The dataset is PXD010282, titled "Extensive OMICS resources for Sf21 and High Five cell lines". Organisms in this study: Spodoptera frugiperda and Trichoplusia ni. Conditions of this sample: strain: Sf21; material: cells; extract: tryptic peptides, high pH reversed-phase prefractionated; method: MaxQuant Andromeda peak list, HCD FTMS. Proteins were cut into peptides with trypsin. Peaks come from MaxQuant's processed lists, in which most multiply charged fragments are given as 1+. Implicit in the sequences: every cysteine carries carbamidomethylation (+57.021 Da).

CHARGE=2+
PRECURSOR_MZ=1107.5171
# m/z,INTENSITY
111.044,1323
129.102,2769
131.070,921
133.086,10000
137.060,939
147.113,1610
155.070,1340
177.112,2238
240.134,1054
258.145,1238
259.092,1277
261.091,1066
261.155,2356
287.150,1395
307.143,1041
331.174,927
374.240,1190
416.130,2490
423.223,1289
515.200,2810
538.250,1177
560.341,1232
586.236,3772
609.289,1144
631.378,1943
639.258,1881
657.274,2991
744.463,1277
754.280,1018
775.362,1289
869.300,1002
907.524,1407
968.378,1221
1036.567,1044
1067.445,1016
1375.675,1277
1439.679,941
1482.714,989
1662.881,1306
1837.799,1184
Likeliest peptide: KEDMTAVAEM[Oxidation]IQELADFEK
P(correct): 90%
PTMs: oxidation on M10; Molecular formula: C94H152N22O35S2; Calculated monoisotopic mass: 2213.0232 Da; Precursor error: -1.6 ppm; Intensity explained: 20%; Backbone bonds with an ion: 6 of 18; Protein match: SFRICE_002781 (LOC118262911, A0A2H1WBC0); Location: 17-35; Precursor neutral mass: 2213.020 Da
Identified fragments: 129.102 is y1-H2O, 147.113 is y1, 423.223 is y3, 775.362 is b7, 1375.675 is y12-CH4SO, 258.145 is b2, 538.250 is y4, 609.289 is y5, 240.134 is b2-H2O, 1439.679 is y12